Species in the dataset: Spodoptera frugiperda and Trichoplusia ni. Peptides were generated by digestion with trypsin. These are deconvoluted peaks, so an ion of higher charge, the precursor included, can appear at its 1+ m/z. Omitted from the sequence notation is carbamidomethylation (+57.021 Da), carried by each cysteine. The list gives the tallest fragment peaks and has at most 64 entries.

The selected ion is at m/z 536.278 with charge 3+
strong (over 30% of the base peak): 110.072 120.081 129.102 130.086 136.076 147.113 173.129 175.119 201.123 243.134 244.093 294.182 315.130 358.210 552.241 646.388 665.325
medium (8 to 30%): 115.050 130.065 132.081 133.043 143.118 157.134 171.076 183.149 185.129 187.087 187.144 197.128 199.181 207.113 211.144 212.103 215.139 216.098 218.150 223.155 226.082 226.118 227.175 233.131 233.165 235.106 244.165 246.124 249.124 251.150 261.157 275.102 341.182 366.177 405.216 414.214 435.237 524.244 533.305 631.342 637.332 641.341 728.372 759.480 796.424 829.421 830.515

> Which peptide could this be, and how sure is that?
HIN[+0.9840]GEILTSPWPNK - very high, 99%

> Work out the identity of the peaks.
110.072  immonium H
129.102  y1-18
130.086  y1-17
147.113  y1
212.103  b4^2+
223.155  a2
251.150  b2
261.157  y2
341.182  y3-17
358.210  y3
366.177  b3
524.244  a5
552.241  b5
637.332  a6
641.341  y5
665.325  b6
728.372  y6
829.421  y7

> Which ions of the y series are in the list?
y1, y2, y3, y5, y6 and y7.